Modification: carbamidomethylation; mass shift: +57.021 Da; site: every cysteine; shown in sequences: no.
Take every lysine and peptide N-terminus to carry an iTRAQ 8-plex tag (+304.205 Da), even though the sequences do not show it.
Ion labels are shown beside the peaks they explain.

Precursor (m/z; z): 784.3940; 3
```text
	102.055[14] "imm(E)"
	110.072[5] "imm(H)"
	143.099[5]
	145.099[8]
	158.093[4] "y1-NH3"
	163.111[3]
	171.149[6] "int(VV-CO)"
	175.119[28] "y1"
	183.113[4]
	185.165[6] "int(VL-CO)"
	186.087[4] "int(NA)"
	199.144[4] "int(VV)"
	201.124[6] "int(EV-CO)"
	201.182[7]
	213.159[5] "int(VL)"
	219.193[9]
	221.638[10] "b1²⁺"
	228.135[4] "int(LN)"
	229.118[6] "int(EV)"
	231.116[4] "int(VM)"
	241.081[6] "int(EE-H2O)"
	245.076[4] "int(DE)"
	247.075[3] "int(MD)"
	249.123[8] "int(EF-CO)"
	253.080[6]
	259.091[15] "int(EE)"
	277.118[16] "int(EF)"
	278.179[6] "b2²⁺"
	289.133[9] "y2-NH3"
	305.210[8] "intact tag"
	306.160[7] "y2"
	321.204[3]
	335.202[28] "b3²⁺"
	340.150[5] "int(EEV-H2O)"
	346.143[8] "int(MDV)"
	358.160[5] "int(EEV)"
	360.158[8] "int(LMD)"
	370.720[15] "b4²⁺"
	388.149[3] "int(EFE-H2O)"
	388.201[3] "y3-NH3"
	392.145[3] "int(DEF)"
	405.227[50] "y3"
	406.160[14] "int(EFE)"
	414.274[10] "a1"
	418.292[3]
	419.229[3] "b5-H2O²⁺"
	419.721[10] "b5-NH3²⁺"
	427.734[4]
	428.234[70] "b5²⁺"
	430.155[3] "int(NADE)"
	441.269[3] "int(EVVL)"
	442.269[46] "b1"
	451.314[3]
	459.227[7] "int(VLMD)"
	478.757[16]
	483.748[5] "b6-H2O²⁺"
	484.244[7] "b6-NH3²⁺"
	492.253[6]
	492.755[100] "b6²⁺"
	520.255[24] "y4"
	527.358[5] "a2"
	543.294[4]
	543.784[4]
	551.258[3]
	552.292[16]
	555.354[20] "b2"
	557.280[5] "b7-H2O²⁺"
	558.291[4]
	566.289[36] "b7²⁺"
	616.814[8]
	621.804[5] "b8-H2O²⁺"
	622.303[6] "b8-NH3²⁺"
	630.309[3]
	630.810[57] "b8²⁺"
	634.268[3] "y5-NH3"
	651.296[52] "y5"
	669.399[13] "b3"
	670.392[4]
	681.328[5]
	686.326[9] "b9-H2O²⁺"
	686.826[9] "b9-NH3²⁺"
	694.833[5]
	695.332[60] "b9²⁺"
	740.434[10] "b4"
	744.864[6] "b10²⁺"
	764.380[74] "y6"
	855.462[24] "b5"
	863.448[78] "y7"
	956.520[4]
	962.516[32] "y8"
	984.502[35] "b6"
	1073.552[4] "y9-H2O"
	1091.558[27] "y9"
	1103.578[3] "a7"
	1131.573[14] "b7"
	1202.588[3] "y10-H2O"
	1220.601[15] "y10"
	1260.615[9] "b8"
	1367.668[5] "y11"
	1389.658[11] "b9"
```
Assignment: HLNADEFEEVVLMDVMR (prob. 99%)
Formula: C95[13C]7H163N26[15N]O32S2 | Monoisotopic mass: 2350.1604 Da | Precursor mass error: -0.1 ppm | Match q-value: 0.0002 | Neutral mass: 2350.160 Da

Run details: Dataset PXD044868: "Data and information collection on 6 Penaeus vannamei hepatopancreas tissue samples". The sample was taken from Penaeus vannamei. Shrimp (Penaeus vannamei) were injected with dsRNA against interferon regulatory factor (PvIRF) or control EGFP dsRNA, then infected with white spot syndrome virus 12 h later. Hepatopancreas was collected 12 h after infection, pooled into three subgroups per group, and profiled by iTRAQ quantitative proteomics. Sample conditions: material: hepatopancreas; treatment: white spot syndrome virus infection; time: 12 h post infection. The enzyme used for digestion was trypsin. The instrument used was Q Exactive HF.